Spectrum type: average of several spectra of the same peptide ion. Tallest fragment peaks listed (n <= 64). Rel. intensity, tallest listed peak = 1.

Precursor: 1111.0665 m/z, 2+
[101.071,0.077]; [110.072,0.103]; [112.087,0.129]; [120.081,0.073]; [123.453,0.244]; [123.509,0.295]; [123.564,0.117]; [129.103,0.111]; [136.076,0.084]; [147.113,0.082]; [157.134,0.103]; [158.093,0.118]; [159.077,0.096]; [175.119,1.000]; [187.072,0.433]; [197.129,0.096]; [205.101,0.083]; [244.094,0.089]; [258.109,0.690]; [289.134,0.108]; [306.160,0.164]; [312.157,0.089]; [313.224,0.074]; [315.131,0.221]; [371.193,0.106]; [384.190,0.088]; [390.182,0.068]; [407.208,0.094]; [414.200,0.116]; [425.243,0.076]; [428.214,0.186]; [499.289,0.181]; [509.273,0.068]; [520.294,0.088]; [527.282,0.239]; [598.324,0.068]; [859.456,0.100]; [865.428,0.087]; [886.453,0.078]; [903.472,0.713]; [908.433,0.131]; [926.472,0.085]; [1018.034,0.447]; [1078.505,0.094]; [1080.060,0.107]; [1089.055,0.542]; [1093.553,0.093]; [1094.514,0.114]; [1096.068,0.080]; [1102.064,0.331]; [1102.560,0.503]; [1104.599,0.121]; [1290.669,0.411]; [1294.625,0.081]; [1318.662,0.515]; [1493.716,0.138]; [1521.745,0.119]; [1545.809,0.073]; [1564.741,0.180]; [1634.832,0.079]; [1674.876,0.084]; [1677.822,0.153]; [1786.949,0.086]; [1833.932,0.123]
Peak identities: 175.119 (y1), 306.160 (y2), 407.208 (y3), 520.294 (y4), 903.472 (y8), 1018.034 (y20(2+)), 187.072 (b2), 258.109 (b3), 371.193 (b4), 428.214 (b5), 527.282 (b6), 1318.662 (b14), 158.093 (y1-NH3), 289.134 (y2-NH3), 390.182 (y3-NH3), 886.453 (y8-NH3), 1493.716 (y14-NH3), 1564.741 (y15-NH3), 1677.822 (y16-NH3), 509.273 (b6-H2O), 159.077 (a2), 499.289 (a6), 1290.669 (a14), 1102.064 (parent-H2O(2+)), 1102.560 (parent-NH3(2+)), 384.190 (internal PGTQ), 598.324 (internal PGTQLT), 101.071 (Imm-Q), 112.087 (Imm-R-NH3)
Best match: GEAIGVIAAQSIGEPGTQLTMR, carrying a sodium ion in place of a proton (+21.982 Da) at an undetermined site, probability 90%
From protein: DNA-directed RNA polymerase subunit beta' (rpoC, P0A8T7); Location: 912-933

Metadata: Sample source (organism): Escherichia coli. MS/MS fragmentation: HCD.